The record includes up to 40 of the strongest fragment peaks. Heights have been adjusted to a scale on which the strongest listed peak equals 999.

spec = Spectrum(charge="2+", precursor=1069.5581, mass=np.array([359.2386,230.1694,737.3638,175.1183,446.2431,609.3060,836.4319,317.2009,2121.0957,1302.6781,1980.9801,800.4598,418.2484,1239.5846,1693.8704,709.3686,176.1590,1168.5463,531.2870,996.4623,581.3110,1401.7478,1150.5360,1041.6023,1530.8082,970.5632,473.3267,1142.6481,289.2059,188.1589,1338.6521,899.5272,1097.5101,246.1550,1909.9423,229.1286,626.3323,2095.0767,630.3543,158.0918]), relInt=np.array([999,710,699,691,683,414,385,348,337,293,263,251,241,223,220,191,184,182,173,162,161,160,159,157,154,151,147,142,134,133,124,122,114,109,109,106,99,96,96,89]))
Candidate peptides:
#1 [TMT6plex]-SEYQVC[Carbamidomethyl]TAAVGLVGDIAR (very high, 99%)
Modifications: a TMT 6/10/11-plex tag on the N-terminus and carbamidomethylation on C6
Chemical formula: C89[13C]4H153N24[15N]O30S
Monoisotopic mass: 2137.1040 Da
Precursor mass error: -1.1 ppm
Explained intensity: 83%
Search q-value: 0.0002
Source protein: Importin N-terminal domain-containing protein (NEMVEDRAFT_v1g182805, A7RWP4)
Protein's organism: Nematostella vectensis
Matched peaks:
y3 359.2386
whole tag 230.1694
b4 737.3638
y1 175.1183
b2 446.2431
b3 609.3060
b5 836.4319
b1 317.2009
y13 1302.6781
y8 800.4598
a2 418.2484
b9 1239.5846
a4 709.3686
b8 1168.5463
y5 531.2870
b6 996.4623
a3 581.3110
y14 1401.7478
b8-H2O 1150.5360
y11 1041.6023
y10 970.5632
y12 1142.6481
a1 289.2059
b10 1338.6521
y9 899.5272
b7 1097.5101
y2 246.1550
y2-NH3 229.1286
y6 630.3543
y1-NH3 158.0918

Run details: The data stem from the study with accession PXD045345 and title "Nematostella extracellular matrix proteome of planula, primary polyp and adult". Source species: Nematostella vectensis. Sample details: material: decellularized mesoglea (extracellular matrix). Digestion was done with trypsin. The data come from Q Exactive.